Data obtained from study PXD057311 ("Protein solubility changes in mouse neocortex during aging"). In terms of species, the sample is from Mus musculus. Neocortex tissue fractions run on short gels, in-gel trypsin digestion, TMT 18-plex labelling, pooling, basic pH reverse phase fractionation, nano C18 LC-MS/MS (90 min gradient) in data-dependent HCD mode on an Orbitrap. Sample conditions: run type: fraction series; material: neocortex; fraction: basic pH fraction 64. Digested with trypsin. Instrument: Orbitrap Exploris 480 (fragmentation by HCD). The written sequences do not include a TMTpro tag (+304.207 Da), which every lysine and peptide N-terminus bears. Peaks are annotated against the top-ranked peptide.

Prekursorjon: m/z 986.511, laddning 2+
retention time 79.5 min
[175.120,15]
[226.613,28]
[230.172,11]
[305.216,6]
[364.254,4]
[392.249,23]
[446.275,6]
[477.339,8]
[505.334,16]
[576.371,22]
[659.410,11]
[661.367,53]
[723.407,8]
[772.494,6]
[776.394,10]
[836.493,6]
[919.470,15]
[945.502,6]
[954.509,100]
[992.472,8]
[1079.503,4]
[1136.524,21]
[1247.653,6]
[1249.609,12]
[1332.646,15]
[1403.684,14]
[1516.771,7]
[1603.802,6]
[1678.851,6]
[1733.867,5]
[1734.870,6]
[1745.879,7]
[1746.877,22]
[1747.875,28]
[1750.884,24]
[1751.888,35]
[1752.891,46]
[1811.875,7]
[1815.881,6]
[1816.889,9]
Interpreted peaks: [(175.12, "y1"), (305.22, "intact tag"), (364.25, "a1"), (392.25, "b1"), (446.28, "y4"), (477.34, "a2"), (505.33, "b2"), (576.37, "b3"), (659.41, "b4-64"), (661.37, "y6"), (723.41, "b4"), (772.49, "b5-64"), (776.39, "y7"), (836.49, "b5"), (954.51, "precursor-64(2+)"), (992.47, "y9"), (1079.50, "y10"), (1136.52, "y11"), (1247.65, "b10-64"), (1249.61, "y12"), (1332.65, "y13-64"), (1403.68, "y14-64"), (1516.77, "y15-64")]
Candidates, best first:
#1 SLAM[Oxidation]LGSSEDNTALSR, probability 0.99
Mods: oxidation on M4; Molecular formula: C74[13C]7H139N21[15N]2O31S; Monoisotopic mass: 1970.9904 Da; Explained intensity: 59%; Bonds covered: 11 of 15; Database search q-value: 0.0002; Protein: Sorting nexin-1 (Snx1, Q9WV80); Position in protein: 350-365; Precursor neutral mass: 1971.007 Da